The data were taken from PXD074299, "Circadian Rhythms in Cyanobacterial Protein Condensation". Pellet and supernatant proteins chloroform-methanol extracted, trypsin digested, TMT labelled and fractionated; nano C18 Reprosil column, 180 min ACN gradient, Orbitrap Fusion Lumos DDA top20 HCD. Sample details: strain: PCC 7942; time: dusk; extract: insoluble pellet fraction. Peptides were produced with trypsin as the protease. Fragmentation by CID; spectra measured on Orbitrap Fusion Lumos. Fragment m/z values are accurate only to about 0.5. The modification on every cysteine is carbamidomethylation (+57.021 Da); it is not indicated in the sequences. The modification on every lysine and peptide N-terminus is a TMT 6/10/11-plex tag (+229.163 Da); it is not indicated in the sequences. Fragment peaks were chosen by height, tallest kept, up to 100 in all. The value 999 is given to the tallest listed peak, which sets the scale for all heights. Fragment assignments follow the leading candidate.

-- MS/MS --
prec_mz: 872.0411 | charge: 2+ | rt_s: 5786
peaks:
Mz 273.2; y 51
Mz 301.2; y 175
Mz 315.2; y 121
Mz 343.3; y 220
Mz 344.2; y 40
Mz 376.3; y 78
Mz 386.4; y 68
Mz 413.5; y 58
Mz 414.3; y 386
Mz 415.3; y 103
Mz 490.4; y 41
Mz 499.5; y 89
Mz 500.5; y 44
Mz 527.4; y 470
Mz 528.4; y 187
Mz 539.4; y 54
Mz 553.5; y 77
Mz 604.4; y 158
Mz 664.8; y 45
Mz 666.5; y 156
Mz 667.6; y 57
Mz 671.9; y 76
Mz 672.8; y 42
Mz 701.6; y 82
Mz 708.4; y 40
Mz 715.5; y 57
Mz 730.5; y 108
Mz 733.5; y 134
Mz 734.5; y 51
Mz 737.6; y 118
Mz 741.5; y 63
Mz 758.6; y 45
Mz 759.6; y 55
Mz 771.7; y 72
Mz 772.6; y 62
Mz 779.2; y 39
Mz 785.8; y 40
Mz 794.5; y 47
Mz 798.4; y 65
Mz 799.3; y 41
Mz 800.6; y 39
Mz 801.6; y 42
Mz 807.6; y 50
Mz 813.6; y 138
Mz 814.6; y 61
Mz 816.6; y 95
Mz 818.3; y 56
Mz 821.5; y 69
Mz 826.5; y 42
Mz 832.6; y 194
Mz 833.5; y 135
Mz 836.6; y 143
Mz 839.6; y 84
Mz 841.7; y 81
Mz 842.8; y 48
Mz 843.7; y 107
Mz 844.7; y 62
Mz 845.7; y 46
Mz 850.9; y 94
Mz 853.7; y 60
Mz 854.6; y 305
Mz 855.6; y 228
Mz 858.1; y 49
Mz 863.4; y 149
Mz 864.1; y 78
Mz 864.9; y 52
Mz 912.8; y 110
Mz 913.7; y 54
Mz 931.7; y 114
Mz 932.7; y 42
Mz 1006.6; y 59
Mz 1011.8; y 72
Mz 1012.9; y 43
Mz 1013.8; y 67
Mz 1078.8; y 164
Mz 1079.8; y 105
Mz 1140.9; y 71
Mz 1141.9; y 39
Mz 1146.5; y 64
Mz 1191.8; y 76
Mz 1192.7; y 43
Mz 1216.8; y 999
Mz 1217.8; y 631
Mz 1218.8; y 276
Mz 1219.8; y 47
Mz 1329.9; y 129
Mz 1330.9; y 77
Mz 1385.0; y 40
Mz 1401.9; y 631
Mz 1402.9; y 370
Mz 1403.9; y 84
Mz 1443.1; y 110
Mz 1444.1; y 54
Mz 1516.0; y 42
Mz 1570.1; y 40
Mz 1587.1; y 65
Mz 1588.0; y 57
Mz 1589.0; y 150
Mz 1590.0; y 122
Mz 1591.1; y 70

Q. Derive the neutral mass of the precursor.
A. Using (m/z − 1.00728) × 2, the mass is 1742.068 Da.

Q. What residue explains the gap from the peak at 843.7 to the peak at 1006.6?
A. A residue mass of 163.1, that of tyrosine (Y), matches the observed gap of 162.9.

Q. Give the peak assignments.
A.
* 730.5 = y6
* 843.7 = y7 +L
* 1006.6 = y8 +Y
* 1216.8 = y10 +PL
* 1329.9 = y11 +L
* 1443.1 = y12 +L
* 301.2 = b1 +A
* 414.3 = b2 +L
* 527.4 = b3 +L
* 737.6 = b5 +PL
* 1013.8 = b7 +YL
* 826.5 = y7-17
* 273.2 = a1
* 386.4 = a2
* 499.5 = a3
* 415.3 = b2 13C
* 528.4 = b3 13C
* 844.7 = y7 13C
* 1217.8 = y10 13C
* 1330.9 = y11 13C
* 1444.1 = y12 13C

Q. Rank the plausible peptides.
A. ALLPLYLSNQLLR
Match probability: 0.95

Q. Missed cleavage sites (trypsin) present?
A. There are none.

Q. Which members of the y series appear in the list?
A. y6, y7, y8, y10, y11 and y12.

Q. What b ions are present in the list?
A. b1, b2, b3, b5 and b7.

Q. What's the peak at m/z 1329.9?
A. m/z 1329.9 corresponds to y11, i.e. the last 11 residues (LPLYLSNQLLR), charge 1+.